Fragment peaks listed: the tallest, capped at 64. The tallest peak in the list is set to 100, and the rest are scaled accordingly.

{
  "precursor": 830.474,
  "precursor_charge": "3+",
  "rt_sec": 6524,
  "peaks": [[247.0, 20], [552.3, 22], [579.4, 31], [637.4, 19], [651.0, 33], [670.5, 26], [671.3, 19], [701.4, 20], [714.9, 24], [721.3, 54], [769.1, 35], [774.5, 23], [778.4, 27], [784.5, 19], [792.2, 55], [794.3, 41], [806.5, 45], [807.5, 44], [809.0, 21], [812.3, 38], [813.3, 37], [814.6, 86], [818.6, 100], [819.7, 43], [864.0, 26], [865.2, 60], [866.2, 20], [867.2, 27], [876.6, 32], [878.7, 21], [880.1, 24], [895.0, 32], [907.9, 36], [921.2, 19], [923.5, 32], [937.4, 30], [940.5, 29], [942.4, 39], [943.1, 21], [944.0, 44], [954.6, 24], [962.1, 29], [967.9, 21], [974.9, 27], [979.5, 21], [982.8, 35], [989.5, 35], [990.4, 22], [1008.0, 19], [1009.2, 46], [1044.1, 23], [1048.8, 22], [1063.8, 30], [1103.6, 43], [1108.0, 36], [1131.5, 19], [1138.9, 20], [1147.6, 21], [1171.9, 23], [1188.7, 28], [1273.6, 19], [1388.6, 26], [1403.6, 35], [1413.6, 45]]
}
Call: IAQYERDILSTIKQELLQSLK [99%]
Molecular formula: C111H189N29O35
Explained intensity: 17%
Cleavages seen: 7 of 20
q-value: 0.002
Order not shown by the fragments: A2-R6, L9-S10, T11-I12, K13-E15, L16-K21
Explained peaks: 701.4 is y6, 651.0 is y11(2+), 865.2 is y15(2+), 1188.7 is y20(2+), 876.6 is b7, 989.5 is b8, 1403.6 is b12, 895.0 is b15(2+), 940.5 is y8-H2O, 1008.0 is b17(2+) or y17(2+), 990.4 is b8 iso1

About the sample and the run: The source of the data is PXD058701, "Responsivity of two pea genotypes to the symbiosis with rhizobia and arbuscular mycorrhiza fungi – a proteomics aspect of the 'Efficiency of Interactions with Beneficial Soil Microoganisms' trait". The sample derives from Lathyrus oleraceus. Experimental condition: strain: k-8274 (cv. Vendevil, highly responsive); material: root; treatment: Rhizobium leguminosarum bv. viciae RCAM 1026 + arbuscular mycorrhizal fungi; time: 4 weeks growth; medium: non-sterile soil. Cleaved with trypsin. The measurements used LTQ Orbitrap as the mass spectrometer and CID for fragmentation. Fragments were measured at unit resolution, so match them within 0.5 m/z.